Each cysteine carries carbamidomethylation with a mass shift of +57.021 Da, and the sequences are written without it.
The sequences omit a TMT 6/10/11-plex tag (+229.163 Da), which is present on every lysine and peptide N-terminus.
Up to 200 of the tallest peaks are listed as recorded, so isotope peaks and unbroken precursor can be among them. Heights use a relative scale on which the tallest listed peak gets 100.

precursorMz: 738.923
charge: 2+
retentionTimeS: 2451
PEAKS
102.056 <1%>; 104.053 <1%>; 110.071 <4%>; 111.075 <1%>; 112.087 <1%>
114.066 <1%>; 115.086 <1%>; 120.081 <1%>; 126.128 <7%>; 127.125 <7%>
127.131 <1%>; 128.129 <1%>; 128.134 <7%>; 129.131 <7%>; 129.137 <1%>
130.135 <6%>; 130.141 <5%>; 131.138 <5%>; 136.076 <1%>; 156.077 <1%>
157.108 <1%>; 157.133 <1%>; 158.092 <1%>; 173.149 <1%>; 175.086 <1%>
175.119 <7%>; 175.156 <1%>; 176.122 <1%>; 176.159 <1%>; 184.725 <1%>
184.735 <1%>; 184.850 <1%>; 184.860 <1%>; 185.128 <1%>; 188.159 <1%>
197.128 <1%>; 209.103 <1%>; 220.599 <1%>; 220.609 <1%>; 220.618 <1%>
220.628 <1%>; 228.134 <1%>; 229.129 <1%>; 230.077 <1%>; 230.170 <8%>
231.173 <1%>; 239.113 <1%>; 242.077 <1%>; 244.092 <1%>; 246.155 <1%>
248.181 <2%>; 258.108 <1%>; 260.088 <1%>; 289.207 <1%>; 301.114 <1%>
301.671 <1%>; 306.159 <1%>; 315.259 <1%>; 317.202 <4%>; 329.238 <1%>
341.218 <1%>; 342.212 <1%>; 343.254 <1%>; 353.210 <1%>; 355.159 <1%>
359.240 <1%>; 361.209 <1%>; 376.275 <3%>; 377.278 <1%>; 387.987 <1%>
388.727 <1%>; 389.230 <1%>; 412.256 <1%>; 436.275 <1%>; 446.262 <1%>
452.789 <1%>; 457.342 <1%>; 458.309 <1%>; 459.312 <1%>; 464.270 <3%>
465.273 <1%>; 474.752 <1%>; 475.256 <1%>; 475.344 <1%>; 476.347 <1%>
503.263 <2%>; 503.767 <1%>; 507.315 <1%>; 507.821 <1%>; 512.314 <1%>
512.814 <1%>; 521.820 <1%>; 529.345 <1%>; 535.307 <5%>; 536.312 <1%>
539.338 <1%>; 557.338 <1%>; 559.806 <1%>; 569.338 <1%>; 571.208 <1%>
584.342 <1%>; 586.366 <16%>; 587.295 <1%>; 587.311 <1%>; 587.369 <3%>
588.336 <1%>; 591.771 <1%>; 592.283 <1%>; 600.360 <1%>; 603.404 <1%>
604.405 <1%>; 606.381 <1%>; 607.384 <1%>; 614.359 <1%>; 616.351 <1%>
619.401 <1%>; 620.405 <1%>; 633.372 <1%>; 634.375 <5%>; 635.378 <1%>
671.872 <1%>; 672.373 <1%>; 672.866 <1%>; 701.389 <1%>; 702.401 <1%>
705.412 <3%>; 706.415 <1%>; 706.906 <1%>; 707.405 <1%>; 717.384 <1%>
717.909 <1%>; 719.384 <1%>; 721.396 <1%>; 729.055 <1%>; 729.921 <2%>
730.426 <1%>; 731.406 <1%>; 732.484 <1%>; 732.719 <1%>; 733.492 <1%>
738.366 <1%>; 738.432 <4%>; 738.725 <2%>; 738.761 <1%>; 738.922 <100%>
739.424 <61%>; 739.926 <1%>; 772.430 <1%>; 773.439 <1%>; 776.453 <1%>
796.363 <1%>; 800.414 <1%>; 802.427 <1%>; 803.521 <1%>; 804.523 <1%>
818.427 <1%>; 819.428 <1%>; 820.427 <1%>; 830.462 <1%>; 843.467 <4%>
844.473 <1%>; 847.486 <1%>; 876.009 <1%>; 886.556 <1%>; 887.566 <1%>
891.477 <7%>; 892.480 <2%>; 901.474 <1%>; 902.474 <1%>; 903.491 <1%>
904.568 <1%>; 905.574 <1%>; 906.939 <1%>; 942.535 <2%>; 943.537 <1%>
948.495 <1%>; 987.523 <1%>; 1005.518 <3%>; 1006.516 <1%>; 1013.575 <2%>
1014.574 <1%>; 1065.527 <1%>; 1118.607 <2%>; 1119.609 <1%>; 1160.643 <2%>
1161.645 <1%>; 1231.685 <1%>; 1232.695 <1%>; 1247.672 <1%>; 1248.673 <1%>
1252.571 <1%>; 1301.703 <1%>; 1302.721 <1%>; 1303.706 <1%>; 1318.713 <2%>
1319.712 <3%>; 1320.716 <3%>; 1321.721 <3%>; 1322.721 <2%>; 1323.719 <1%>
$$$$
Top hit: SFAVAADGGLLAR
Posterior probability: 0.99
Competing matches: n/a
Modified residues: only the fixed ones | Intensity explained: 80% | Bond coverage: 12 of 12 | Protein: Glutamine-dependent NAD(+) synthetase (nadE, A0A6P1ZIT3) | Residues: 229-241 | Precursor neutral mass: 1475.831 Da | Residues the ladder does not order: none
Peak assignments: Imm-R-NH3 = 112.09; Imm-F = 120.08; reporter = 126.13; reporter = 127.13; reporter = 127.13; reporter = 128.13; reporter = 128.13; reporter = 129.13; reporter = 129.14; reporter = 130.14; reporter = 130.14; reporter = 131.14; y1-H2O = 157.11; internal LA-CO = 157.13; y1-NH3 = 158.09; y1 = 175.12; y1 13C = 176.12; internal LA = 185.13; internal GGL = 228.13; y2-NH3 = 229.13; internal DGG = 230.08; cleaved tag = 230.17; cleaved tag 13C = 231.17; internal ADG = 244.09; y2 = 246.16; internal AAD = 258.11; a1 = 289.21; internal ADGG = 301.11; b1 = 317.20; internal GGLL = 341.22; y3-NH3 = 342.21; y3 = 359.24; a2 = 436.28; b2-H2O = 446.26; b2 = 464.27; b2 13C = 465.27; a3 = 507.32; y5-NH3 = 512.31; y5 = 529.35; b3 = 535.31; b3 13C = 536.31; y6-NH3 = 569.34; y6 = 586.37; y6 13C = 587.37; a4 = 606.38; a4 13C = 607.38; b4 = 634.38; b4 13C = 635.38; y7 = 701.39; b5 = 705.41; b5 13C = 706.42; precursor-H2O(2+) = 729.92; precursor-H2O(2+) 13C = 730.43; precursor(2+) = 738.92; precursor(2+) 13C = 739.42; precursor(2+) 13C2 = 739.93; y8 = 772.43; y8 13C = 773.44; b6 = 776.45; y9 = 843.47; y9 13C = 844.47; b7 = 891.48; b7 13C = 892.48; y10 = 942.54; y10 13C = 943.54; b8 = 948.50; b9 = 1005.52; b9 13C = 1006.52; y11 = 1013.58; y11 13C = 1014.57; b10 = 1118.61; b10 13C = 1119.61; y12 = 1160.64; y12 13C = 1161.65; b11 = 1231.69; b11 13C = 1232.70; b12 = 1302.72

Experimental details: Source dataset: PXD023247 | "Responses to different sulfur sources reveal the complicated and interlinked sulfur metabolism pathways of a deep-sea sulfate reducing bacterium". The sample is from Oceanidesulfovibrio marinus. Recorded for this sample: run type: fraction series; strain: CS1; material: cells. The digestion used trypsin. The instrument in this experiment was Q Exactive Plus; ions were fragmented by HCD.